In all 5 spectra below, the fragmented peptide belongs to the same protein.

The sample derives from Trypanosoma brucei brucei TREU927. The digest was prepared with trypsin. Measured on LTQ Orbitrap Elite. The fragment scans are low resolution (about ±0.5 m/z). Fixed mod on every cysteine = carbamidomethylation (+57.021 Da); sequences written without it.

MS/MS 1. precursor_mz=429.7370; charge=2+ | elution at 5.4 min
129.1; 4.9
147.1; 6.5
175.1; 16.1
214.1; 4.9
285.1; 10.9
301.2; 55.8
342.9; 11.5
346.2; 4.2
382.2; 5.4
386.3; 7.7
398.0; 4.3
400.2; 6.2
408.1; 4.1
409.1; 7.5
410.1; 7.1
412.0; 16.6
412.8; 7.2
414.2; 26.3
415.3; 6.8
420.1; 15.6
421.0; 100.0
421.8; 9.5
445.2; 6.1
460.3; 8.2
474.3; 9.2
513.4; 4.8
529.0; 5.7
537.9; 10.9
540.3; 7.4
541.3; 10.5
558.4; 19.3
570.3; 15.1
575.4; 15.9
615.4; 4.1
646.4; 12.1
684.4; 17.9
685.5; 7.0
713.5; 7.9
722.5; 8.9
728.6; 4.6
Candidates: {"SSNGVLPGK": 0.99}
What each peak is:
129.1	y1-H2O
175.1	b2
301.2	y3
342.9	y7++
346.2	b4
386.3	y8++
414.2	y4
415.3	y4 isotope
421.0	precursor-H2O++
445.2	b5
513.4	y5
540.3	b6-H2O
541.3	b6-NH3
558.4	b6
570.3	y6
684.4	y7
685.5	y7 isotope

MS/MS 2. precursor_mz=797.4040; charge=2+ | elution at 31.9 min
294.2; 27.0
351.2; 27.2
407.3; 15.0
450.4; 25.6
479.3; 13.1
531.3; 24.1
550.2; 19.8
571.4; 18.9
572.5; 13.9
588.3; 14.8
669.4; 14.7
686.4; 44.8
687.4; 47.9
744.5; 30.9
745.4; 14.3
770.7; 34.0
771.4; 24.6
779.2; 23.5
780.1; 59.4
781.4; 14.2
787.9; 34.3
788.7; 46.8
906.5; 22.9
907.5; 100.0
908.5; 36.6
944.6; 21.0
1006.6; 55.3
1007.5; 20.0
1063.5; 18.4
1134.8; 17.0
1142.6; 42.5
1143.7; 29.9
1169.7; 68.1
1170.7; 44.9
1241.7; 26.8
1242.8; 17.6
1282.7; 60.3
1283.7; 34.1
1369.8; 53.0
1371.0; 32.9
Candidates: {"SHSIYVYNVALDGR": 0.99}
What each peak is:
294.2	b3-H2O
407.3	b4-H2O
531.3	y5
588.3	b5
669.4	b6-H2O
687.4	b6
744.5	y7
745.4	y7 isotope
788.7	precursor-H2O++
907.5	y8
908.5	y8 isotope
1006.6	y9
1007.5	y9 isotope
1063.5	b9
1134.8	b10
1169.7	y10
1170.7	y10 isotope
1282.7	y11
1283.7	y11 isotope
1369.8	y12
1371.0	y12 isotope

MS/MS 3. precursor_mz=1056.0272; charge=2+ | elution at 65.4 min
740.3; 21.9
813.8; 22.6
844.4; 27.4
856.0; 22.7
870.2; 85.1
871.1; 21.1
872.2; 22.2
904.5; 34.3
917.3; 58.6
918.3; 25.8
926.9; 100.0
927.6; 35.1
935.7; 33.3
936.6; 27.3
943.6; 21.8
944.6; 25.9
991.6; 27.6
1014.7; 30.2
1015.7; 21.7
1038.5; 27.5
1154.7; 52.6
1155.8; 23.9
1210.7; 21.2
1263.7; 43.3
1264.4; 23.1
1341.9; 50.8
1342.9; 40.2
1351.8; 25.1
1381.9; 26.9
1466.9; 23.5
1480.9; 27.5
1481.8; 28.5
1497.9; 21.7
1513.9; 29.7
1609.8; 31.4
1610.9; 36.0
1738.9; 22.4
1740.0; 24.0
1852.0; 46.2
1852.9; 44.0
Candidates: {"IQQVEGDMFRFEEELLK": 0.99}
What each peak is:
870.2	b14++
935.7	y15++
1210.7	y9
1341.9	y10
1342.9	y10 isotope
1351.8	b11
1480.9	b12
1481.8	b12 isotope
1513.9	y12
1609.8	b13
1610.9	b13 isotope
1738.9	b14
1740.0	b14 isotope
1852.0	b15
1852.9	b15 isotope

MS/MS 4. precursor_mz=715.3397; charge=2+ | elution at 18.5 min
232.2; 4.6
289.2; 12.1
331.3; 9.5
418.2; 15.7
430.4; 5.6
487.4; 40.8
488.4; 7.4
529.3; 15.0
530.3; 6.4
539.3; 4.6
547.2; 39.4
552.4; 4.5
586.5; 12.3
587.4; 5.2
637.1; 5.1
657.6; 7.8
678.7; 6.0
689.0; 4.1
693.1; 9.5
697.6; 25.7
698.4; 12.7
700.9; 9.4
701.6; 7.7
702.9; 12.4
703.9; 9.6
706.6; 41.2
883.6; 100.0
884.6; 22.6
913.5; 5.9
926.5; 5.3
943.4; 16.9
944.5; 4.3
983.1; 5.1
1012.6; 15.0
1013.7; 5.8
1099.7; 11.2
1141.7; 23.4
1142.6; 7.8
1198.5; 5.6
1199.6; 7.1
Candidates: {"CQEEPEAVGVVGR": 0.99}
What each peak is:
232.2	y2
289.2	b2
331.3	y3
418.2	b3
430.4	y4
487.4	y5
488.4	y5 isotope
529.3	b4-H2O
547.2	b4
586.5	y6
587.4	y6 isotope
657.6	y7
706.6	precursor-H2O++
883.6	y9
884.6	y9 isotope
926.5	b8-NH3
943.4	b8
944.5	b8 isotope
1012.6	y10
1013.7	y10 isotope
1099.7	b10
1141.7	y11
1142.6	y11 isotope
1198.5	b11

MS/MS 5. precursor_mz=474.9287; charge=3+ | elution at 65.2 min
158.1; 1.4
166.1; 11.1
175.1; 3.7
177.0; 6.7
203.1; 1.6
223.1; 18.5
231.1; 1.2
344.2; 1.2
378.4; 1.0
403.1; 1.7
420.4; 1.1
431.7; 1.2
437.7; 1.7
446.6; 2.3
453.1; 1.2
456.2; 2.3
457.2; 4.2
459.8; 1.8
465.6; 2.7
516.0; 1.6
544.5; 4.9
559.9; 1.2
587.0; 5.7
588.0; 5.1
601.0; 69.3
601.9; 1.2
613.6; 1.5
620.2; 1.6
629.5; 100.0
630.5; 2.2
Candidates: {"MVLHHWLLGLGF": 0.99}
What each peak is:
166.1	y1
223.1	y2
544.5	b9++
601.0	b10++
629.5	b11++

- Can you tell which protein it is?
  Uncharacterized protein (Tb05.27M3.100, Q57Z82).

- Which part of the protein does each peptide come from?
  CQEEPEAVGVVGR (103-115), SSNGVLPGK (141-149), IQQVEGDMFRFEEELLK (166-182), SHSIYVYNVALDGR (193-206), MVLHHWLLGLGF (207-218).

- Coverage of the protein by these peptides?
  That is 65 of 218 residues, so 30%.